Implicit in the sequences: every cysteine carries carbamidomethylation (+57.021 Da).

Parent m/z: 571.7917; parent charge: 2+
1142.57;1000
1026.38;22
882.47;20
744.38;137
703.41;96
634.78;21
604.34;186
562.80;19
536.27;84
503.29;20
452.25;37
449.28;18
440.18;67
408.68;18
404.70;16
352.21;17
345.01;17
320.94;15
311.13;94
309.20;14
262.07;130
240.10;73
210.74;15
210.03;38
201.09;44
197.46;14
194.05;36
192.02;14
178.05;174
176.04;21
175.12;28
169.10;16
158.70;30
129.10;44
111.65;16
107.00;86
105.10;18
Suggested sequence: (-17.03)-QQAEVTEKAR, 99%
Formula: C47H79N15O18 | Monoisotopic mass: 1141.5728 Da | Matched intensity: 60% | Backbone bonds with an ion: 6 of 9 | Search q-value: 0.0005 | Organism: Escherichia coli | Neutral mass: 1141.569 Da | Residues whose order the peaks leave open: Q1-Q2, E7-A9
Marked peaks: y1 at 175.12, b2 at 240.10, b3 at 311.13, y6++ at 352.21, b4 at 440.18, y8++ at 452.25, y4 at 503.29, y5 at 604.34, y6 at 703.41, p at 1142.57

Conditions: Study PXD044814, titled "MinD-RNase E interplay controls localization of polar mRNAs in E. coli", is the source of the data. Sample organism: Escherichia coli. Experimental condition: strain: chi1488 (minicell-producing); material: minicells (cell poles); extract: anti-GFP pull-down of MS2-GFP-bound RNA, on-bead tryptic digest. The sample was digested using trypsin. The instrument in this experiment was Q Exactive Plus. These are deconvoluted peaks, so an ion of higher charge, the precursor included, can appear at its 1+ m/z.